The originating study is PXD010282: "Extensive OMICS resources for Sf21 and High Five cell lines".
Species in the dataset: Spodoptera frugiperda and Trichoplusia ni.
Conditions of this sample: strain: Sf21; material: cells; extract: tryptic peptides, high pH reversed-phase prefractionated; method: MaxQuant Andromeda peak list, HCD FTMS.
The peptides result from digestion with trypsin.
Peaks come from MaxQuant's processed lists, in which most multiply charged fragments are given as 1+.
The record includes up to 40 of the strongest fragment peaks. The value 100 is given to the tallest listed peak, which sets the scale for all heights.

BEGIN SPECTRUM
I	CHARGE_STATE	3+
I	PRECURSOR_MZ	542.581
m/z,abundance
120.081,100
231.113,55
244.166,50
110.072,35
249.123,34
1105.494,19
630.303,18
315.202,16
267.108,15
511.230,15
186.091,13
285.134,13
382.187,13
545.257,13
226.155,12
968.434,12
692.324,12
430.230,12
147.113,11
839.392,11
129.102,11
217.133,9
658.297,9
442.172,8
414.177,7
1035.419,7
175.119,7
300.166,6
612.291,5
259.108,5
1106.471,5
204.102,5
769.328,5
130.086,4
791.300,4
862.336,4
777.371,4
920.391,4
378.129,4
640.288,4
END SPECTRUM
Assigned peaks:
imm H 110.072
imm F 120.081
y1-H2O 129.102
y1-NH3 130.086
y1 147.113
y2-H2O 226.155
y2 244.166
a2 249.123
b2-H2O 259.108
int(HE) 267.108
int(FH) 285.134
y3 315.202
int(FDD) 378.129
int(PFH) 382.187
int(FHE) 414.177
y4 430.230
int(PFHE) 511.230
y5 545.257
a5 630.303
b5-H2O 640.288
b5 658.297
y6 692.324
b6-H2O 769.328
y7 839.392
y8 968.434
y9 1105.494
ID: EFPFHEFFDDAPK (secure, 99%)
PTMs: none
Calculated mass: 1624.7198 Da
Share of listed intensity explained: 77%
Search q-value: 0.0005